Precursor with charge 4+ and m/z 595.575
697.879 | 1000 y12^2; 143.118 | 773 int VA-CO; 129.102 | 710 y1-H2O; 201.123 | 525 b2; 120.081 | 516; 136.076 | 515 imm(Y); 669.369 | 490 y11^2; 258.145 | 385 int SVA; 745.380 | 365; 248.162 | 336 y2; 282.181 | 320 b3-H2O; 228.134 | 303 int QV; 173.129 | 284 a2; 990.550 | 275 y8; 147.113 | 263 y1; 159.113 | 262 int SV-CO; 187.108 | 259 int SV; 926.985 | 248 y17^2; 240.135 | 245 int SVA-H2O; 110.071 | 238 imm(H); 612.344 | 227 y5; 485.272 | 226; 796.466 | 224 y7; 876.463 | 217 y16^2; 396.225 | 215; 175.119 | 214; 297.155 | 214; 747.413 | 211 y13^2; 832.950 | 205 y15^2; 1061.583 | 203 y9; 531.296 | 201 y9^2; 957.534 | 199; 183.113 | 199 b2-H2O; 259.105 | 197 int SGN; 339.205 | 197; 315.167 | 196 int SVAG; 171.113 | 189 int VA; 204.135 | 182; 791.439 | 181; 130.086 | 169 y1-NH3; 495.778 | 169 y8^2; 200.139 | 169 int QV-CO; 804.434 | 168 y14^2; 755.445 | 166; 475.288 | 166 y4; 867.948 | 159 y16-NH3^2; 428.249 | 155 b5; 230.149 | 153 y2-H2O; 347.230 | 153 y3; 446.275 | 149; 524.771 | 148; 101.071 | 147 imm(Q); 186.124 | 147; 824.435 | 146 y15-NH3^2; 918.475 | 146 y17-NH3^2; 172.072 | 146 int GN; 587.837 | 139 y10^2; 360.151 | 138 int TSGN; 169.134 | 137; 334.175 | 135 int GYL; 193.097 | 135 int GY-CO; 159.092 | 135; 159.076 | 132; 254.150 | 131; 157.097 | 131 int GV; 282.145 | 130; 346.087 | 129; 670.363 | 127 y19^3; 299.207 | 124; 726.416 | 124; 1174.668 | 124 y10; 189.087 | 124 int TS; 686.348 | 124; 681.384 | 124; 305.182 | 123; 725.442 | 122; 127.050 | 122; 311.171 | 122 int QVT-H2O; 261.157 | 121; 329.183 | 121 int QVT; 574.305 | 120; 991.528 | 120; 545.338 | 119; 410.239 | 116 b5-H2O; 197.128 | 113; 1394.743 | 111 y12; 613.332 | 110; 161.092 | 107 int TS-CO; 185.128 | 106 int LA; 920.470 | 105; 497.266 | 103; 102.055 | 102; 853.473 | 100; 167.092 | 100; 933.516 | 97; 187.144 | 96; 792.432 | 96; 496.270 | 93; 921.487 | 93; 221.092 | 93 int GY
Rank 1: ISVAGVTSGNVGYLAH[Carbamidomethyl]AIHQVTK
Confidence: 70%
Not ruled out: other 30%

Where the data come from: Sampled organism(s): Equus caballus. Embryo samples concentrated on 10K Amicon filters, short SDS-PAGE, in-gel reduction, alkylation, LysC and trypsin digestion; nano-LC on a 50 cm C18 EasySpray column coupled to a Q Exactive HF-X, data-dependent acquisition, MaxQuant analysis. Sample details: material: embryo (conceptus). The proteins underwent trypsin digestion. These are HCD spectra.